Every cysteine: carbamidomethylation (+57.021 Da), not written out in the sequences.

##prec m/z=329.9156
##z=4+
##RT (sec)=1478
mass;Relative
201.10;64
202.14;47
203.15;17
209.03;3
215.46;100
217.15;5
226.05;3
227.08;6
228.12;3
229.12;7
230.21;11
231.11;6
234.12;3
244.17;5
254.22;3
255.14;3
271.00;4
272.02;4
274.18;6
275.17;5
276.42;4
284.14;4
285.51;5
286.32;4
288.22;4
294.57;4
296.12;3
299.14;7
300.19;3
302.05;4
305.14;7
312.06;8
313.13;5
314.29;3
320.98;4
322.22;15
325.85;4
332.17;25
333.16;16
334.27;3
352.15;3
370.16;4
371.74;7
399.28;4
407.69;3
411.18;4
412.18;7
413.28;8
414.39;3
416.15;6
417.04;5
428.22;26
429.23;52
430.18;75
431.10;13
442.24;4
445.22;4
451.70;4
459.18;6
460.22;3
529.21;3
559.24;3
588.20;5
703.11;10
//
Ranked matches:
#1 WEVAKDEHFR, probability 99%
Calculated monoisotopic mass: 1315.6309 Da
Mass error: +1.8 ppm
Explained intensity: 17%
Backbone bonds with an ion: 4 of 9
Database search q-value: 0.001
Residues whose order the peaks leave open: W1-K5, F9-R10
Assignments:
322.22 y2
459.18 y3
230.21 y3^2+
588.20 y4
703.11 y5
430.18 b7^2+

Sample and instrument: The specimen is from Bacillus subtilis subsp. subtilis NCIB 3610 = ATCC 6051 = DSM 10. Conditions of this sample: strain: NCIB 3610; material: pellicle biofilm cells; time: 28 h. For digestion, trypsin was used. Ion dissociation was performed by HCD. Fragment masses are of low resolution, good to about 0.5 m/z.